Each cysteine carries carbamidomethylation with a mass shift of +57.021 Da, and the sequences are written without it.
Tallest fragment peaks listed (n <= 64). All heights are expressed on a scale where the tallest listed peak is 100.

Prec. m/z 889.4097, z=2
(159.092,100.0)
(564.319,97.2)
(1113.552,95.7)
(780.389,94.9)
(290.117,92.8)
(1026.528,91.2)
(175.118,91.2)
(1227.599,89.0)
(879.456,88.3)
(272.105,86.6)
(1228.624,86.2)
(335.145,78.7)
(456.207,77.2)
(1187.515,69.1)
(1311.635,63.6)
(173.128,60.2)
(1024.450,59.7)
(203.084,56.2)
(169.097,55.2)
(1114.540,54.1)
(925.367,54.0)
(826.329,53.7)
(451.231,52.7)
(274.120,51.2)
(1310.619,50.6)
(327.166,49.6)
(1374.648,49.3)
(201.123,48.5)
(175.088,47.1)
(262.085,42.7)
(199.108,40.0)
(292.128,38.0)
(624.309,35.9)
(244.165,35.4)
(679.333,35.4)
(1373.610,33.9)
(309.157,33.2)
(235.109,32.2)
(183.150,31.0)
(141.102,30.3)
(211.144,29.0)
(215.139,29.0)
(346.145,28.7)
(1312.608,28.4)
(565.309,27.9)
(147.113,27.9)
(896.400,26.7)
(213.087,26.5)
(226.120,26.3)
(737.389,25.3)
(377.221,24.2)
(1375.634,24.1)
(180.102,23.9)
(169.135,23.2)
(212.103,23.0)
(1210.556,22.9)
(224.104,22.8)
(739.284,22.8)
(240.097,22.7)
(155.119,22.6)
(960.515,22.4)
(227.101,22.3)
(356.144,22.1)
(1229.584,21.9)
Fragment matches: 175.12: y1 +R, 335.15: y2 +C, 739.28: y6, 826.33: y7 +S, 1024.45: y9 +VV, 1187.52: y10 +Y, 1373.61: y11 +W, 235.11: b2 +FS, 292.13: b3 +G, 274.12: b3-H2O, 1310.62: b12-H2O, 272.11: int SMA-H2O, 290.12: int SMA, 159.09: W immonium
Best candidate: FSGLWYVVSMASDCR
Confidence: 99%
PTMs: only the fixed ones
Formula: C79H116N20O23S2
Calculated mass: 1776.7964 Da
Matched intensity: 28%
Bonds covered: 9 of 14
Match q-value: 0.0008
Measured neutral mass: 1776.805 Da

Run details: The material is from Homo sapiens. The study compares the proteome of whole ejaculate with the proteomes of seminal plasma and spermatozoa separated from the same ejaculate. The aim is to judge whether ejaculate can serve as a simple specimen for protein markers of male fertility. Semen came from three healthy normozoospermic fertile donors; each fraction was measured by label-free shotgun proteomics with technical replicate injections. Sample conditions: material: whole ejaculate; clinical group: healthy normozoospermic fertile. Enzyme used for proteolysis: trypsin. Data were collected on Q Exactive HF.